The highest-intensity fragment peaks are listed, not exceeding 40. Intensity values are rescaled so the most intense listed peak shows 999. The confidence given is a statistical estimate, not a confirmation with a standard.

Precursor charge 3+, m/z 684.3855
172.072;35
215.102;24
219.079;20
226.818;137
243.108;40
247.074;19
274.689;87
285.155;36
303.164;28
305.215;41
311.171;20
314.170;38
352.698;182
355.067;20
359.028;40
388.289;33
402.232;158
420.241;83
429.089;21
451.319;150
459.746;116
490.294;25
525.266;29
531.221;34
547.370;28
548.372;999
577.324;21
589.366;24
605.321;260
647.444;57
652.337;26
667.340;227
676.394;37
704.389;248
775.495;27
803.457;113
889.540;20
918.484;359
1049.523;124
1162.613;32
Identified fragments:
* 451.319 = y1 +K(tmtpro)
* 548.372 = y2 +P
* 274.689 = y2 2+
* 647.444 = y3 +V
* 775.495 = y5 +GA
* 889.540 = y6 +N
* 420.241 = b1 +(tmtpro)-N(deam)
* 605.321 = b3 +GQ
* 704.389 = b4 +V
* 803.457 = b5 +V
* 918.484 = b6 +D
* 1049.523 = b7 +M
* 1162.613 = b8 +L
* 577.324 = a3
* 676.394 = a4
* 172.072 = int NG
* 215.102 = int VD
* 219.079 = int DM-CO
* 243.108 = int NGA
* 247.074 = int DM
* 285.155 = int GQV
* 314.170 = int VVD
* 305.215 = cleaved tag
Best candidate: (tmtpro)-N(deam)GQVVDMLNGAVPK(tmtpro) 99%
Calculated mass: 2050.1378 Da
Matched intensity: 71%
Bonds covered: 11 of 13
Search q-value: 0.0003

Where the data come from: Protease: trypsin. Instrument for these spectra: Orbitrap Fusion Lumos.